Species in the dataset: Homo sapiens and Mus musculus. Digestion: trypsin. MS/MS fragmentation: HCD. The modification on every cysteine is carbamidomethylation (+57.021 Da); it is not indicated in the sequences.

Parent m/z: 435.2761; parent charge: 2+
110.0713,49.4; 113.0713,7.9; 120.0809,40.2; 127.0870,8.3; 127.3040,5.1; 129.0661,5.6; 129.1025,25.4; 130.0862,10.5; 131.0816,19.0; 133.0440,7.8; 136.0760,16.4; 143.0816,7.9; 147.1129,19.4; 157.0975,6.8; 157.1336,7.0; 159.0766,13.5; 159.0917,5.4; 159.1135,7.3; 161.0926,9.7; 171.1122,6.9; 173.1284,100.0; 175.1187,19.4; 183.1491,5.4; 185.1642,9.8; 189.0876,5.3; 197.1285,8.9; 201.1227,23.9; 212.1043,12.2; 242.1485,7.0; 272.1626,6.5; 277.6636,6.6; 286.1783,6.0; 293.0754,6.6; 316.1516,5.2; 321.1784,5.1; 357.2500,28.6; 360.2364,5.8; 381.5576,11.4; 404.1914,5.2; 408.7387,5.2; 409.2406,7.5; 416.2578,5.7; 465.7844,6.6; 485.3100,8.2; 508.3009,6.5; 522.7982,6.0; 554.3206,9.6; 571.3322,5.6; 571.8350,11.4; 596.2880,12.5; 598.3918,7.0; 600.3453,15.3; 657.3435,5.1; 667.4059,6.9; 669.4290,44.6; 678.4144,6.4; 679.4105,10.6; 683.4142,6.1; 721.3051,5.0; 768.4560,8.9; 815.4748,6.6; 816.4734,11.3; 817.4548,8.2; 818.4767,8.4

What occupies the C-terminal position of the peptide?
That is lysine (K).

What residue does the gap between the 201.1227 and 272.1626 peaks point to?
The match is alanine (A): gap 71.0399, residue mass 71.0371.

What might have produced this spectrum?
TVALGAPLK
Conf.: almost certain

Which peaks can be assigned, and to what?
173.1284 -> a2; 669.4290 -> y7; 357.2500 -> y3; 129.1025 -> y1-18; 201.1227 -> b2; 147.1129 -> y1; 130.0862 -> y1-17; 485.3100 -> y5; 598.3918 -> y6; 242.1485 -> ALG internal; 272.1626 -> b3

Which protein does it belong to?
Metal transporter CNNM3 (Cnnm3, Q32NY4, Mus musculus), residues 471 to 479.